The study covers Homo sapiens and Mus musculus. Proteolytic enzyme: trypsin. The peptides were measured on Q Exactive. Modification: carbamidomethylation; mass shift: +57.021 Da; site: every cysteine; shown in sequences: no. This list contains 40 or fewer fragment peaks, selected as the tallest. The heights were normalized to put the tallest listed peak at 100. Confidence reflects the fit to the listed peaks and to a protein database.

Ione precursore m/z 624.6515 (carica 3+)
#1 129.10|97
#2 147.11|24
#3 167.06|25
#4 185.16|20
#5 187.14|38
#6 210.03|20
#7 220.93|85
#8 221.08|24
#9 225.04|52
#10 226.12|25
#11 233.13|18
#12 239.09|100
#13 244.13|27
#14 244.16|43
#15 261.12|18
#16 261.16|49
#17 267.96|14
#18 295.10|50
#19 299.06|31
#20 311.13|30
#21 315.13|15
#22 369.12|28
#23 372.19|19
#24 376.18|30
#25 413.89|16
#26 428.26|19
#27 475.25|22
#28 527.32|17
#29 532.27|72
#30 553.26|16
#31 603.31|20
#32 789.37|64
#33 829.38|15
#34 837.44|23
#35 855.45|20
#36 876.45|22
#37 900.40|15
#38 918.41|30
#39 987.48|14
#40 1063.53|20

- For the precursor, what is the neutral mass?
  1870.933 Da, calculated as (m/z − 1.00728) × 3.

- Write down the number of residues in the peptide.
  17 residues in total.

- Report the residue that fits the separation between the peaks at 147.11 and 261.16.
  Gap of 114.05 observed, consistent with residue mass 114.04 for asparagine (N).

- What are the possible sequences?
  EAQVKVAEVEGEQVDNK 99%

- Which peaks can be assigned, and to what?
  129.10: y1-H2O, 147.11: y1, 244.13: y2-NH3, 261.16: y2, 311.13: b3-H2O, 315.13: int. GEQ, 376.18: y3, 475.25: y4, 603.31: y5, 789.37: y7, 837.44: b8-H2O, 855.45: b8, 900.40: y8-H2O, 918.41: y8

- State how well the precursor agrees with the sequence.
  By calculation the m/z is 624.6497, which means an error of +2.9 ppm.